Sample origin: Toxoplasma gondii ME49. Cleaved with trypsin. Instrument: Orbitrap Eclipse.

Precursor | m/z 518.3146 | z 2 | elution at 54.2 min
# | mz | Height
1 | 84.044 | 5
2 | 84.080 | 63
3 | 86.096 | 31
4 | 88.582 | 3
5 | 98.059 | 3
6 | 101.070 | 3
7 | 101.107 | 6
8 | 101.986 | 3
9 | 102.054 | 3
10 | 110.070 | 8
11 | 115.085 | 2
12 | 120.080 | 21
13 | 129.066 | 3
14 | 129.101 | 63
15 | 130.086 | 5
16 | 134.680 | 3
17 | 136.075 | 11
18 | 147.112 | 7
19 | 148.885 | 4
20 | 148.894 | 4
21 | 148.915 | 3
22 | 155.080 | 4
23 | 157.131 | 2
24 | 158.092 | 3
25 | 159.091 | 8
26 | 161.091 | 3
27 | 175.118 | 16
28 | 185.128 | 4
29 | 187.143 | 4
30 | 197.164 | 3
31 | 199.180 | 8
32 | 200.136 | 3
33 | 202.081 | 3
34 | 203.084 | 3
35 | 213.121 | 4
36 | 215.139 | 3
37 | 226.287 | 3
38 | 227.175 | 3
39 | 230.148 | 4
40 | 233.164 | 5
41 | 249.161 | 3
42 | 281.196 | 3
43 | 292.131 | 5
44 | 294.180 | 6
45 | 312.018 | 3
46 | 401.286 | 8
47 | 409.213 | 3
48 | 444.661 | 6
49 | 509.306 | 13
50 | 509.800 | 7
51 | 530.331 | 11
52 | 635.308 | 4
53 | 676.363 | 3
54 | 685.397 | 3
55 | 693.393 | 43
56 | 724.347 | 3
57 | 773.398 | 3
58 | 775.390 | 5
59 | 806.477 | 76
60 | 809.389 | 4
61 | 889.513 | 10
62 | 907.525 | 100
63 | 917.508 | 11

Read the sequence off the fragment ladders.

For precursor m/z 518.3146 and charge 2+: neutral mass 1034.615 Da.

Starting from water plus a proton (19.018), the y series reads from the C-terminus:
y1 175.118: +156.100 = R
y3 401.286: +226.168 = a gap consistent with L/I + L/I
y4 530.331: +129.045 = E
y5 693.393: +163.062 = Y
y6 806.477: +113.084 = L/I
y7 907.525: +101.048 = T
From the last y ion up to MH+: 128.10 = K

That gives KTLYE<gap 226.168>R; these steps do not settle the rest. Any L could be I.

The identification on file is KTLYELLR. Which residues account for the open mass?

LL accounts for the 226.168 gap (calc. 226.168).
Whole peptide: calculated 1034.612 Da, measured 1034.615.

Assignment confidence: 0.99
Labelled peaks: 175.118 (y1 +R), 401.286 (y3 +LL), 530.331 (y4 +E), 693.393 (y5 +Y), 806.477 (y6 +L), 907.525 (y7 +T), 230.148 (b2 +KT), 158.092 (y1-NH3), 676.363 (y5-NH3), 889.513 (y7-H2O), 213.121 (b2-NH3), 101.107 (a1), 509.306 (parent-H2O++), 509.800 (parent-NH3++), 187.143 (internal TL-CO), 199.180 (internal LL-CO), 215.139 (internal TL), 227.175 (internal LL), 84.044 (imm E-H2O), 84.080 (imm K-NH3), 86.096 (imm L/I), 102.054 (imm E), 136.075 (imm Y)